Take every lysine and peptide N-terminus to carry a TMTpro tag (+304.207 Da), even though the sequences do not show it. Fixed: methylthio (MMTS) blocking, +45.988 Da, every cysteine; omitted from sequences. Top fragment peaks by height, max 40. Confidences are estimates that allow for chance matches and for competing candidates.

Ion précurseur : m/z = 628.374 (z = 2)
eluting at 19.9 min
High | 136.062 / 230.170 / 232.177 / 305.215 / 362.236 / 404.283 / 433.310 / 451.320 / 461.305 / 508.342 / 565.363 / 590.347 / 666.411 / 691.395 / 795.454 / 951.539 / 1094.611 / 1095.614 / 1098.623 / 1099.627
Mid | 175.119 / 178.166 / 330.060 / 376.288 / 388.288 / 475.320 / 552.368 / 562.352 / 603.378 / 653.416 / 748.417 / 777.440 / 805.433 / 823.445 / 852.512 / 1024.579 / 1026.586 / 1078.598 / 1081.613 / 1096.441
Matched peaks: 305.22 = intact tag; 362.24 = b1; 433.31 = a2; 451.32 = y1; 461.31 = b2; 508.34 = y2; 562.35 = a3; 565.36 = y3; 590.35 = b3; 666.41 = y4; 691.40 = b4; 748.42 = b5; 777.44 = y5-H2O; 795.45 = y5; 805.43 = b6
Best match: GVETGGK
Probability correct: 99%
Could also be: -
Monoisotopic mass: 1254.7429 Da
Matched intensity: 44%
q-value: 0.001
Species: Homo sapiens
Specificity: one end was not made by the enzyme
Stretches of unproven order: none

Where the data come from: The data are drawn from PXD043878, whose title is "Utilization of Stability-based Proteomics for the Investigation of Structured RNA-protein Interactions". Sample: Homo sapiens. The sample: strain: LNCaP; material: nuclear lysate. Digestion was done with trypsin. The instrument was Orbitrap Exploris 480, and the fragmentation method was HCD.